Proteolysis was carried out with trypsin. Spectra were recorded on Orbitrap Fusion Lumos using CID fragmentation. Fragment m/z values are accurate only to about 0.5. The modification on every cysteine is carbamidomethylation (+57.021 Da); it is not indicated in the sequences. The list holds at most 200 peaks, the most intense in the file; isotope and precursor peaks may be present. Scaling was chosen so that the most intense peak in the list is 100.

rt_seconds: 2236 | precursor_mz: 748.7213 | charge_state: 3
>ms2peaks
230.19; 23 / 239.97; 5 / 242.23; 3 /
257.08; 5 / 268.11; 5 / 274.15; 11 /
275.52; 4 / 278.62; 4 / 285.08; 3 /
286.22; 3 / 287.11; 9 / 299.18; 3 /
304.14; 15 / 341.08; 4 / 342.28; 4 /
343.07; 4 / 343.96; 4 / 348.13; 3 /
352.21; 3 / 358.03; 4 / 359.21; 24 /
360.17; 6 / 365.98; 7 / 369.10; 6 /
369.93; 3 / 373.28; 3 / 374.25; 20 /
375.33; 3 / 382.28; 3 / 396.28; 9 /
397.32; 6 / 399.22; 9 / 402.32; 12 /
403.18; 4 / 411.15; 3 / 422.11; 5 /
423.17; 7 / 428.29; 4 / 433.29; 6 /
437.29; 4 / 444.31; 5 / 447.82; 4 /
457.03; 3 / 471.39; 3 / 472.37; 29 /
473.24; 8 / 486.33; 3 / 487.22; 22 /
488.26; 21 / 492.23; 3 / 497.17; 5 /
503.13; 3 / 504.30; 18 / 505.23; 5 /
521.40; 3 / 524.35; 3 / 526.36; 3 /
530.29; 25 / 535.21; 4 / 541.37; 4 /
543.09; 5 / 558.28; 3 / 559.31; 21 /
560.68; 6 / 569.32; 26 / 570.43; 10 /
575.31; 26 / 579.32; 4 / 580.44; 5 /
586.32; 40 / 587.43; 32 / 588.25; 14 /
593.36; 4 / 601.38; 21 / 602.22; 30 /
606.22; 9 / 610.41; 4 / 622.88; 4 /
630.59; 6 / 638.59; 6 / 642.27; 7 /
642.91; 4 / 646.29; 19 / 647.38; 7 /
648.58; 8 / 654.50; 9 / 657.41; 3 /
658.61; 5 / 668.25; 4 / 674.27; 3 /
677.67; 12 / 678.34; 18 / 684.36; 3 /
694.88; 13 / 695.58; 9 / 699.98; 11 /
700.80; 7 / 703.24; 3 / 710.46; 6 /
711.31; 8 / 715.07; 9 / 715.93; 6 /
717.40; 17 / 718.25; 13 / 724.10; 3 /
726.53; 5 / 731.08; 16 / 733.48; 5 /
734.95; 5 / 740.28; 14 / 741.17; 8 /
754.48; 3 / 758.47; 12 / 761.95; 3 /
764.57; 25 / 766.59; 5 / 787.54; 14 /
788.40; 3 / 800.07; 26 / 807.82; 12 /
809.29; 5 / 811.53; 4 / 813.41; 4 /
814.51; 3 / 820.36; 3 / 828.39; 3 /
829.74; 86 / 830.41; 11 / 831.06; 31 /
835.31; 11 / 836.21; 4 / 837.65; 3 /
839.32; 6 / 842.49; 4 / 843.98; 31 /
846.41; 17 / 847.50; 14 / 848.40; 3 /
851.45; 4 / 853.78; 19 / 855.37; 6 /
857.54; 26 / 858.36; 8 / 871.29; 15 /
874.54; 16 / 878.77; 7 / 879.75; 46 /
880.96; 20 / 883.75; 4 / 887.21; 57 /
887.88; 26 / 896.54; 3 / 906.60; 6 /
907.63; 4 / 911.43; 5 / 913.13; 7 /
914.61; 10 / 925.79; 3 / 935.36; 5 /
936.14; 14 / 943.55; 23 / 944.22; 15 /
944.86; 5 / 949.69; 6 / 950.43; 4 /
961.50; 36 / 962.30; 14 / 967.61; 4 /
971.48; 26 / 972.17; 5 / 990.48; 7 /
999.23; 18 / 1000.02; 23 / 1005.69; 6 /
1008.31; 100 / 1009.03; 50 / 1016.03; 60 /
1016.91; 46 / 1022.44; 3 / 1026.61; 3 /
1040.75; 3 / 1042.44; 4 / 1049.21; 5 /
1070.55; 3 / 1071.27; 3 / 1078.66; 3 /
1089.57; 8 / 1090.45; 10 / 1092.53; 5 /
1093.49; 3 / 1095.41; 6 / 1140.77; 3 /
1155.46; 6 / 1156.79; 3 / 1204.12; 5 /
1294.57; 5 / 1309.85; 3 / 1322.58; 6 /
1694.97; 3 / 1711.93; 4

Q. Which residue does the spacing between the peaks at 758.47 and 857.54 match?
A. Gap: 99.07 | Match: valine (V) | Residue mass: 99.07

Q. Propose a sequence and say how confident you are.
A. TKELSAQVGQLKDEAAAAEER 99%

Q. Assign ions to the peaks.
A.
  230.19 b2
  286.22 y2-H2O
  304.14 y2
  359.21 b3
  360.17 b3 iso1
  433.29 y3
  472.37 b4
  473.24 b4 iso1
  486.33 y4-H2O
  487.22 y4-NH3
  504.30 y4
  505.23 y4 iso1
  541.37 b5-H2O
  559.31 b5
  575.31 y5
  602.22 y11^2+
  646.29 y6
  647.38 y6 iso1
  699.98 b13^2+
  717.40 y7
  758.47 b7
  764.57 b14^2+
  800.07 b15^2+
  807.82 y15^2+
  828.39 y8-H2O
  846.41 y8
  857.54 b8
  858.36 b8 iso1
  871.29 b17^2+
  887.21 y17^2+
  896.54 b9-H2O
  914.61 b9
  943.55 y18^2+ or y9-H2O
  961.50 y9
  962.30 y9 iso1
  971.48 b19^2+
  999.23 y19-H2O^2+
  1008.31 y19^2+
  1089.57 y10

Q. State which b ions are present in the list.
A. b2, b3, b4, b5, b7, b8, b9, b13, b14, b15, b17 and b19.